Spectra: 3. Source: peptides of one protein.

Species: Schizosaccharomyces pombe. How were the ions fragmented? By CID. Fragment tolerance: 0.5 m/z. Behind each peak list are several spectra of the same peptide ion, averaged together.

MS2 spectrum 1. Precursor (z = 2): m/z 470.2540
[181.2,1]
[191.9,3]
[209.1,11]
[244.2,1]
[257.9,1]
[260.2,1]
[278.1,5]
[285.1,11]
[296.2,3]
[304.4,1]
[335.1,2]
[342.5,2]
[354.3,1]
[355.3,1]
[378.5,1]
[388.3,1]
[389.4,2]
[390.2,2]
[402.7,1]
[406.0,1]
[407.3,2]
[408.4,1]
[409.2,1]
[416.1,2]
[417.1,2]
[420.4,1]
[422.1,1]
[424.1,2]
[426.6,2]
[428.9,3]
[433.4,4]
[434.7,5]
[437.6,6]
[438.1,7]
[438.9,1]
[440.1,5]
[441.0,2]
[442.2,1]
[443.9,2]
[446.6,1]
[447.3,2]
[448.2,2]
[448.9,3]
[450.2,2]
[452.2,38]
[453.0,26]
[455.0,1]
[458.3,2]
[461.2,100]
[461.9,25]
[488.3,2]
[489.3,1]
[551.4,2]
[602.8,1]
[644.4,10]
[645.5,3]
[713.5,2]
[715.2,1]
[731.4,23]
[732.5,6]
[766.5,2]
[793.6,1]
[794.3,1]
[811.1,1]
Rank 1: AHSGVVNQK
Confidence: high, 99%
Peak identities:
209.1: b2
278.1: b3-H2O
296.2: b3
434.7: y8²⁺
452.2: b5
461.2: precursor-H2O²⁺
644.4: y6
645.5: y6 isotope
713.5: y7-H2O
731.4: y7
732.5: y7 isotope

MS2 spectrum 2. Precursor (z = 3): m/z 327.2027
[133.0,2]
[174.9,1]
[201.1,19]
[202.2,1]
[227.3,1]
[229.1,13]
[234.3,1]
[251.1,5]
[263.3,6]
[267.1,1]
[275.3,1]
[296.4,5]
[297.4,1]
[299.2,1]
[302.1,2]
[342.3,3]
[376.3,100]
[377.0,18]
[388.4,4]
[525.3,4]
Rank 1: DLILHLAGK
Confidence: high, 99%
Peak identities:
201.1: a2
229.1: b2
263.3: y5²⁺
342.3: b3
376.3: y7²⁺
388.4: y4
525.3: y5

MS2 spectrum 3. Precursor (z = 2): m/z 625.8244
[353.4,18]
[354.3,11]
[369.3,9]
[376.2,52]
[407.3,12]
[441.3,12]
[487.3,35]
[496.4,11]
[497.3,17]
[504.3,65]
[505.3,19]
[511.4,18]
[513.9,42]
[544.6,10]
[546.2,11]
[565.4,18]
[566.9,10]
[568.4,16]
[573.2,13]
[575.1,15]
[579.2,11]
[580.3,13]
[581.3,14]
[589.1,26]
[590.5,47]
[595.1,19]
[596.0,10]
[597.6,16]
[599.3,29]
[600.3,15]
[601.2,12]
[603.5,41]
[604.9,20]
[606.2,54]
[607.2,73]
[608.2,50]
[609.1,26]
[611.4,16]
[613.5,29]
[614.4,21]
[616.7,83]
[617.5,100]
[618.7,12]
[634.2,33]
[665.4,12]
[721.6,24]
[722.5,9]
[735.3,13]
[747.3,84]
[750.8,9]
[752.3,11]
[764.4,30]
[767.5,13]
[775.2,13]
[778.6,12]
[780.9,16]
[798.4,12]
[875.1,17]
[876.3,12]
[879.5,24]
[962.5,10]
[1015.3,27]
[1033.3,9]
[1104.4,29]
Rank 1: E[Glu->pyro-Glu]IFDFLQSAAK
Confidence: high, 99%
Peak identities:
376.2: y4
487.3: b4
504.3: y5
505.3: y5 isotope
513.9: y9²⁺
616.7: precursor-H2O²⁺
634.2: b5
747.3: b6
764.4: y7
879.5: y8
962.5: b8
1033.3: b9
1104.4: b10

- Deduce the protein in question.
  Aconitase-ribosomal protein bL21m fusion protein (aco2, Q9P7D4).

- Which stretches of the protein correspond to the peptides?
  EIFDFLQSAAK (155-165), DLILHLAGK (252-260), AHSGVVNQK (792-800).

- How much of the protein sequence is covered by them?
  Of the 918 residues in the protein, the peptides cover 29, or 3%.